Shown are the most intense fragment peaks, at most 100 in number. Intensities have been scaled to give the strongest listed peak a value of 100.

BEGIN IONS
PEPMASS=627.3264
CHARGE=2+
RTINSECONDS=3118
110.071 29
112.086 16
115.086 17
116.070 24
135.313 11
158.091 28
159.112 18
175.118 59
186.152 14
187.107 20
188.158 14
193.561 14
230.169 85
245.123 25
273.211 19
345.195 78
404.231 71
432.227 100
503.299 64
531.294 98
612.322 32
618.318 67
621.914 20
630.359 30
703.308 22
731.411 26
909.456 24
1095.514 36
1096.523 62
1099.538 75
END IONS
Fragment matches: y1 175.12, y9 909.46, b1 345.20, b2 432.23, b3 531.29, b4 630.36, b5 731.41, y1-NH3 158.09, y2-NH3 245.12, a2 404.23, a3 503.30, prec-H2O^2+ 618.32, internal SV-CO 159.11, internal SV 187.11, Imm-R-NH3 112.09, tag ion 230.17
Plausible peptides:
1. (+229.16)-DSVVTSSSSR - 99%
PTMs: a TMT 6/10/11-plex tag on the N-terminus
Molecular formula: C47[13C]4H89N14[15N]O21
Matched intensity: 68%
Precursor neutral mass: 1252.638 Da
Residues whose order the peaks leave open: none

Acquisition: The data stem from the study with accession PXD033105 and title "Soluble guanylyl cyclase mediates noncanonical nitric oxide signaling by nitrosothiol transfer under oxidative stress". The study's record names Mus musculus and Rattus norvegicus. Digestion: trypsin. Source instrument: Q Exactive HF.